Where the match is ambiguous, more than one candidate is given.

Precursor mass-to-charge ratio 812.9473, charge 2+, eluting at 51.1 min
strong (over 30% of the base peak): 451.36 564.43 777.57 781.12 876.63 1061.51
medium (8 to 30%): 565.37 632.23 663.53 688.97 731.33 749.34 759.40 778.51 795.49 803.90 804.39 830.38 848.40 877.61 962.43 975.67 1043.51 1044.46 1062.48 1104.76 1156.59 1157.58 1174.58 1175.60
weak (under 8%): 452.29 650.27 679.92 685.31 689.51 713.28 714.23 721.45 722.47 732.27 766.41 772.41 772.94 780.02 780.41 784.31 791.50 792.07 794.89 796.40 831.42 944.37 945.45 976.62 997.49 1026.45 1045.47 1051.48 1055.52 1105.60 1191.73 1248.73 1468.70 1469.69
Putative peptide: TM[+15.9949]QGSEVVNVLK[+304.2071]
Confidence: confident, 99%
Modified residues: oxidation on M2 and a TMTpro tag on K12; Mass error: -1.6 ppm; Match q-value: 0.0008; Precursor neutral mass: 1623.880 Da; Order taken from the database: T1-M2
Ions assigned:
m/z 451.36: y1
m/z 564.43: y2
m/z 663.53: y3
m/z 777.57: y4
m/z 876.63: y5
m/z 975.67: y6
m/z 1104.76: y7
m/z 1191.73: y8
m/z 1248.73: y9
m/z 688.97: y10 2+
m/z 650.27: b6
m/z 749.34: b7
m/z 848.40: b8
m/z 962.43: b9
m/z 1061.51: b10
m/z 1174.58: b11
m/z 632.23: b6-H2O
m/z 731.33: b7-H2O
m/z 830.38: b8-H2O
m/z 944.37: b9-H2O
m/z 945.45: b9-NH3
m/z 1043.51: b10-H2O
m/z 1044.46: b10-NH3
m/z 1156.59: b11-H2O
m/z 1157.58: b11-NH3
m/z 803.90: parent-H2O 2+
m/z 452.29: y1 13C
m/z 565.37: y2 13C
m/z 778.51: y4 13C
m/z 877.61: y5 13C
m/z 976.62: y6 13C
m/z 1045.47: b10-NH3 13C
m/z 1062.48: b10 13C
m/z 1105.60: y7 13C
m/z 1175.60: b11 13C

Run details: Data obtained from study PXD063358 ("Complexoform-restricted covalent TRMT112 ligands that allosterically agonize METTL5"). organism=Homo sapiens. Chemical proteomic (activity-based protein profiling) study of bicyclopyrrolidine acrylamide stereoprobes to find proteins they engage stereoselectively in human cancer cells, leading to a TRMT112 ligand that acts only in the METTL5 complex. These runs are fractions of one TMT multiplex from protein-directed ABPP in Ramos cells pretreated with non-alkyne competitors or DMSO and then with stereomatched alkyne probes. Recorded for this sample: strain: Ramos; material: cells; extract: streptavidin enrichment of probe-labelled proteins (protein-directed ABPP); method: TMT multiplex, MS3, Orbitrap; multiplexed conditions: DMSO or competitors FWG-1A, FWG-1B, FWG-2A, FWG-2B (50 µM, 3 h) followed by alkyne probes FWG-3A, FWG-3B, FWG-4A, FWG-4B (10 µM, 1 h); fraction: 05. Digested with trypsin. Ion dissociation was performed by CID. Fragments were measured at unit resolution, so match them within 0.5 m/z.